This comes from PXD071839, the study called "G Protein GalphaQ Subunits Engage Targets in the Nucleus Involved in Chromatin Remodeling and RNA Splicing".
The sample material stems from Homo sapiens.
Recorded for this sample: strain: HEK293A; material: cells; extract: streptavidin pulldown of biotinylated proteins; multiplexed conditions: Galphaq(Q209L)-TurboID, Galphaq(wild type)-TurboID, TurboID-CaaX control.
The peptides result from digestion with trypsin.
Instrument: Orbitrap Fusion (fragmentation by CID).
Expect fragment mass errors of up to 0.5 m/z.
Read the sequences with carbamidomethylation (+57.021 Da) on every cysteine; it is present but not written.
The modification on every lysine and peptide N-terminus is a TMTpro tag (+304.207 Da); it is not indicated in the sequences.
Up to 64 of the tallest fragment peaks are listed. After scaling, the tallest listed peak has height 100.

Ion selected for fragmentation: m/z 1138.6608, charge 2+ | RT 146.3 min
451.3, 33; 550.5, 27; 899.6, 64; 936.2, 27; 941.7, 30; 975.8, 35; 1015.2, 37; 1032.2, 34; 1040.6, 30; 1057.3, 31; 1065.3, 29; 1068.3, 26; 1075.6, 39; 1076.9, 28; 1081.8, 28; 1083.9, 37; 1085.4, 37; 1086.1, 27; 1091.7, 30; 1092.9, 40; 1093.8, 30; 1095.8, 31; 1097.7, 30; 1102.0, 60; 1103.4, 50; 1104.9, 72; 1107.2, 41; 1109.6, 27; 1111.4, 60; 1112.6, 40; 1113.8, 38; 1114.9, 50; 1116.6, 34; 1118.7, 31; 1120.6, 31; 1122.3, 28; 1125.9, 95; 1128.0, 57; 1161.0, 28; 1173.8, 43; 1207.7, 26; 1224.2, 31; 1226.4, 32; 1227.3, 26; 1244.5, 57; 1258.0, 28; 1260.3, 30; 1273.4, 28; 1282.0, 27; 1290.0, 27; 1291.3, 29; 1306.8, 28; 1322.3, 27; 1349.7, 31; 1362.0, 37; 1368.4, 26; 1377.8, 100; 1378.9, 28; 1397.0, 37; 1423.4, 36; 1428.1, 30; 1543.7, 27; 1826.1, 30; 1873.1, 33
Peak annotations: 451.3 = y1, 550.5 = y2, 1377.8 = y8, 1873.1 = y13, 899.6 = b6, 1428.1 = b10, 1826.1 = b13, 1109.6 = b8-H2O, 1378.9 = y8 13C
Leading candidate: VVGPELPMNWWIVK
Confidence: 0.90
Mods: only the fixed ones
Monoisotopic mass: 2275.3048 Da
Matched intensity: 16%
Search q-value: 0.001
From protein: KN motif and ankyrin repeat domain-containing protein 1 (KANK1, Q14678)
Position in protein: 559-572
Order not shown by the fragments: V2-L6, P7-W10, W11-I12